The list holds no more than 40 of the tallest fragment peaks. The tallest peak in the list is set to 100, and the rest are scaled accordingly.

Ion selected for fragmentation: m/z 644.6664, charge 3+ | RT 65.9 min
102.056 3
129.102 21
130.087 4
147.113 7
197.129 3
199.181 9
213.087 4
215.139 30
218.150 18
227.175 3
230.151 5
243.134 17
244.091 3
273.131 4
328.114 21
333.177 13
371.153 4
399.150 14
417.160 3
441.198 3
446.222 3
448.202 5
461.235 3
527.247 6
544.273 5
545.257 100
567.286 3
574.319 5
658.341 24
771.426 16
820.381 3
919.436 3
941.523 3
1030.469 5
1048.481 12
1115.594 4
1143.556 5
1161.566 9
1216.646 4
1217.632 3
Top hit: LEEDTKTSSGIIIPDN[Deamidated]AK - 0.99
Mods: deamidation on N16 | Formula: C82H138N20O33 | Calculated mass: 1930.9735 Da | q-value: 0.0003 | Taxon: Helicobacter cinaedi | Precursor neutral mass: 1930.977 Da | Stretches of unproven order: L1-E2, E3-K6
Interpreted peaks: 102.056 -> imm. E; 129.102 -> y1-H2O; 130.087 -> y1-NH3; 147.113 -> y1; 199.181 -> internal II-CO; 213.087 -> internal PD; 215.139 -> a2; 218.150 -> y2; 227.175 -> internal II; 230.151 -> internal TK; 243.134 -> b2; 273.131 -> y5^2+; 328.114 -> internal PDN[Deamidated]; 333.177 -> y3; 399.150 -> internal PDN[Deamidated]A; 441.198 -> internal IPDN[Deamidated]; 446.222 -> internal DTKT; 448.202 -> y4; 527.247 -> y5-H2O; 545.257 -> y5; 658.341 -> y6; 771.426 -> y7; 941.523 -> y9; 1030.469 -> b10-H2O; 1048.481 -> b10; 1115.594 -> y11; 1143.556 -> b11-H2O; 1161.566 -> b11; 1216.646 -> y12

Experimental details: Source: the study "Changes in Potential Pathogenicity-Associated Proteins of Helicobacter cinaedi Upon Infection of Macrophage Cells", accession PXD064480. The sample material stems from Helicobacter cinaedi CCUG 18818 = ATCC BAA-847. Experimental condition: strain: ATCC BAA-847. Enzyme: trypsin. The data come from Q Exactive HF.